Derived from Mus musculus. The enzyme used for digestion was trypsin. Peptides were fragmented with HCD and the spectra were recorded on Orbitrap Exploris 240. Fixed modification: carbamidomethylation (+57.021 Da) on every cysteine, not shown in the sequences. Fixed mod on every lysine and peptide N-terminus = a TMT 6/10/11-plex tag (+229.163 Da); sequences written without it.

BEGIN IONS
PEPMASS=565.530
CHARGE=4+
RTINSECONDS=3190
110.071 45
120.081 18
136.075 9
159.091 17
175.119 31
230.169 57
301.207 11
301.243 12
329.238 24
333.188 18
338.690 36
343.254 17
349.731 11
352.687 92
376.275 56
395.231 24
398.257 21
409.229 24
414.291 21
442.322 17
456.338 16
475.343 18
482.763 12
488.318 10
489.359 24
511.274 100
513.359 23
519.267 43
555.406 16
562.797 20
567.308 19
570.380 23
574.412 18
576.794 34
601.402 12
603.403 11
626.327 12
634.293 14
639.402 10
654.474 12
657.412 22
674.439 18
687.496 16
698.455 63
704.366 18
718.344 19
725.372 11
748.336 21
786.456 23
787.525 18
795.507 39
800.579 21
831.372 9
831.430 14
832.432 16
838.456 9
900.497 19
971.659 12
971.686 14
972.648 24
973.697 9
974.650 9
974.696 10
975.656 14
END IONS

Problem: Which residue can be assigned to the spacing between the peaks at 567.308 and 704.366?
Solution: A residue mass of 137.059, that of histidine (H), matches the observed gap of 137.058.

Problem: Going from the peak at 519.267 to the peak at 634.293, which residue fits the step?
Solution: A residue mass of 115.027, that of aspartate (D), matches the observed gap of 115.026.

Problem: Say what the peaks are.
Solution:
  175.119 y1 +R
  333.188 y3 +SA
  519.267 y4 +W
  634.293 y5 +D
  748.336 y6 +N
  301.207 b1 +A
  567.308 b3 +HE
  704.366 b4 +H
  352.687 b4++
  409.229 b5++ +I
  482.763 b6++ +F
  511.274 b7++ +G
  576.794 b8++ +M
  626.327 b9++ +V
  831.372 y7-CH4SO
  110.071 Imm-H
  120.081 Imm-F
  159.091 Imm-W
  230.169 cleaved tag

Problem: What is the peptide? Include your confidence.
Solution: AHEHIFGMVLM(+15.99)NDWSAR (prob. 99%)

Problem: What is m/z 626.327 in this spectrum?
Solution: It is b9++ at m/z 626.327: the first 9 residues (AHEHIFGMV), charge 2+.

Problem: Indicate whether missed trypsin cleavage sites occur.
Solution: No missed cleavages.